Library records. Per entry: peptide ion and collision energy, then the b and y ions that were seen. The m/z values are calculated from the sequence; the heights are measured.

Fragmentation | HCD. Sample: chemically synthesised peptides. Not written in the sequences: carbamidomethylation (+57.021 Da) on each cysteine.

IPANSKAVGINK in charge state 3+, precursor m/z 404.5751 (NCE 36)
147.113 43 y1
211.144 5 b2
216.134 17 y4^2
261.156 100 y2
365.235 3 y7^2
374.240 10 y3
396.224 6 b4
408.751 6 y8^2
431.261 66 y4
465.772 11 y9^2
483.256 2 b5
501.291 17 y10^2
530.330 40 y5
549.817 7 y11^2
601.367 47 y6
729.462 15 y7
816.494 16 y8
838.478 10 b9
930.537 13 y9
1001.574 12 y10

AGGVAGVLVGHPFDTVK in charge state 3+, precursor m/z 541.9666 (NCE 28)
129.066 8 b2
147.113 4 y1
186.087 12 b3
246.181 1 y2
285.156 16 b4
347.229 4 y3
353.692 1 y6^2
356.193 5 b5
413.214 1 b6
422.222 1 y7^2
450.732 3 y8^2
462.256 1 y4
500.267 6 y9^2
512.283 1 b7
556.809 16 y10^2
606.343 6 y11^2
609.324 1 y5
634.854 47 y12^2
670.372 100 y13^2
706.377 12 y6
719.906 5 y14^2
748.417 16 y15^2
776.928 16 y16^2
843.436 4 y7
900.457 15 y8
999.526 6 y9
1112.610 3 y10
1268.700 1 y12

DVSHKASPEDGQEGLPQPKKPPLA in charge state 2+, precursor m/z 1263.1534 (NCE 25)
397.245 100 y4
439.194 10 b4
525.340 15 y5
567.289 26 b5
638.326 30 b6
725.358 34 b7
750.487 29 y7
975.599 31 y9
1044.060 8 y20^2
1065.035 67 b20^2
1066.480 51 b10
1112.590 12 y21^2
1113.561 13 b21^2
1145.704 8 y11
1205.640 19 y23^2
1218.630 12 b23^2
1459.827 16 y14

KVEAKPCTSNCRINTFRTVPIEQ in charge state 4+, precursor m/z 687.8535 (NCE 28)
147.076 26 y1
228.171 1 b2
276.119 2 y2
357.213 1 b3
428.250 1 b4
486.256 1 y4
556.345 2 b5
688.347 100 b17^3
716.345 2 b12^2
731.690 1 y18^3
755.053 5 b19^3
774.388 2 y19^3
787.404 2 b20^3
825.098 15 b21^3
841.081 7 y21^3
868.112 16 b22^3
874.104 9 y22^3
874.449 12 y14^2
917.965 2 y15^2
1097.031 6 y18^2

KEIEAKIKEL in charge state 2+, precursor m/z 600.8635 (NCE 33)
132.102 18 y1
258.145 18 b2
389.239 56 y3
470.795 23 b8^2
535.316 45 b9^2
571.309 48 b5
699.404 66 b6
701.456 26 y6
812.488 100 b7
830.498 50 y7
943.582 70 y8
1072.625 53 y9